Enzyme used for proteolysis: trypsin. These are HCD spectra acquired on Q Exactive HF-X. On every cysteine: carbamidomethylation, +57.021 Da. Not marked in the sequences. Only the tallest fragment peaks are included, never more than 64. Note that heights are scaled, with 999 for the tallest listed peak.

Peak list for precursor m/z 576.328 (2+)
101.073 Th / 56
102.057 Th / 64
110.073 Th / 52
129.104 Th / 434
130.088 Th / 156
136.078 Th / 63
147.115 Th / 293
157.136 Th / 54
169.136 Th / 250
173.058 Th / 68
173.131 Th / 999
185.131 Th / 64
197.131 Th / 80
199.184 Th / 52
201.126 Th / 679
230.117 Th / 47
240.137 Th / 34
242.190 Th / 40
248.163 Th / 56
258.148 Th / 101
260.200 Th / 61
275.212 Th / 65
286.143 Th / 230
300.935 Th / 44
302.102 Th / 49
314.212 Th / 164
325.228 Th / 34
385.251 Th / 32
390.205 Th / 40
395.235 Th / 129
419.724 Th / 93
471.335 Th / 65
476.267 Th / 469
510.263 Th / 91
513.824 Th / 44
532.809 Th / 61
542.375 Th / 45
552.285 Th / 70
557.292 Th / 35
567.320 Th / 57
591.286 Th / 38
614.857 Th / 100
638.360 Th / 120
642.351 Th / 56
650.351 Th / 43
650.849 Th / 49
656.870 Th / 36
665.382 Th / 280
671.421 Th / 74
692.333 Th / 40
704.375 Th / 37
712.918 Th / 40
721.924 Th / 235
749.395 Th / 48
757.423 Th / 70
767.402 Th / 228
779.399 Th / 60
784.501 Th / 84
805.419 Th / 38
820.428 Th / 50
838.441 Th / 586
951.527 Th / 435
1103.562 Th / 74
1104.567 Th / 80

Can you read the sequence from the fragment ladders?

From precursor m/z 576.328 and charge 2+, the neutral mass comes to 1150.641 Da.

Series: y; read from: C-terminus; start: water plus a proton (19.018):
y1 147.115: +128.097 = K
y2 248.163: +101.048 = T
y3 395.235: +147.072 = F
y4 510.263: +115.028 = D
y5 638.360: +128.097 = K
y6 767.402: +129.042 = E
y7 838.441: +71.039 = A
y8 951.527: +113.086 = L/I
MH+ - last y ion: 200.12 = a gap consistent with L/I + S, or T + V

Starting from a proton (1.007), the b series reads from the N-terminus:
b2 201.126: +200.119 = a gap consistent with L/I + S, or T + V
b3 314.212: +113.086 = L/I
b4 385.251: +71.039 = A
b ion 757.423: +372.172 = a gap consistent with W + W
Step from the final b ion to the whole peptide (MH+ - H2O): 376.22 = an unread stretch

Putting the steps together: [200.119]LAEKDFTK. This is not a full sequence. Leu and Ile weigh the same, so both are written L.

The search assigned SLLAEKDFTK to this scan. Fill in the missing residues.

200.119 Da is SL, whose residues add up to 200.116.
Its calculated mass is 1150.623 Da, and the precursor gives 1150.641.

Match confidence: very strong
Fragment annotation: [(102.057, "immonium E"), (129.104, "y1-H2O"), (130.088, "y1-NH3"), (147.115, "y1"), (157.136, "internal LA-CO"), (173.131, "a2"), (185.131, "internal LA"), (201.126, "b2"), (240.137, "internal EK-H2O"), (248.163, "y2"), (258.148, "internal EK"), (314.212, "b3"), (385.251, "b4"), (395.235, "y3"), (419.724, "y7^2"), (476.267, "y8^2"), (510.263, "y4"), (532.809, "y9^2"), (567.320, "p-H2O^2"), (638.360, "y5"), (749.395, "y6-H2O"), (757.423, "b7"), (767.402, "y6"), (820.428, "y7-H2O"), (838.441, "y7"), (951.527, "y8")]
Another precursor seems to contribute: DGLLTSDNKIEAPVKK/3 at m/z 576.67, with b2 173.058, y2 275.212, b3 286.143, y4 471.335, y5 542.375, y6 671.421, y7 784.501